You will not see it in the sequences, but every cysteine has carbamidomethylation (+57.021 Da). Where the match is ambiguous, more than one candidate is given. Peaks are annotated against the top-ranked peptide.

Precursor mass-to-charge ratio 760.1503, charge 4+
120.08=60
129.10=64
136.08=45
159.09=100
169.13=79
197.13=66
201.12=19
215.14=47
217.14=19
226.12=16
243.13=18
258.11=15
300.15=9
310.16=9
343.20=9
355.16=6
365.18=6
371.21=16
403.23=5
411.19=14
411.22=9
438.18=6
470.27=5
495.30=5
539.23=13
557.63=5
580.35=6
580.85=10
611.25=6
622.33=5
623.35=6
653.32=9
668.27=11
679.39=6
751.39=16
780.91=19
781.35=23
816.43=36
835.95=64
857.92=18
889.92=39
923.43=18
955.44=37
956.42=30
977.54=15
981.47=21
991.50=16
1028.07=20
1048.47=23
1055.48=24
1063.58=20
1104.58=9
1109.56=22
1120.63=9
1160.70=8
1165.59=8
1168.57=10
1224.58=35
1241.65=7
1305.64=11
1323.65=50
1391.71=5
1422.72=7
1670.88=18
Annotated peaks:
| m/z | ion |
|---|---|
| 129.10 | y1-H2O+ |
| 159.09 | imm. W |
| 438.18 | y3+ |
| 539.23 | y4+ |
| 623.35 | b11++ |
| 780.91 | b13++ |
| 816.43 | b14++ |
| 981.47 | y8+ |
| 1165.59 | y10+ |
Matches:
1) LLAHKIQSPQEWEAIQALTVLETCMK (strong)
Mods: only the fixed ones | Elemental formula: C135H221N35O40S2 | Bonds covered: 7 of 25 | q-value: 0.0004 | Protein's organism: Homo sapiens | Order taken from the database: L1-E11, W12-E13, I15-Q16, A17-L18, T19-E22, C24-K26

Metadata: Biological source: Homo sapiens. The proteins underwent trypsin digestion. Fragmentation used: HCD.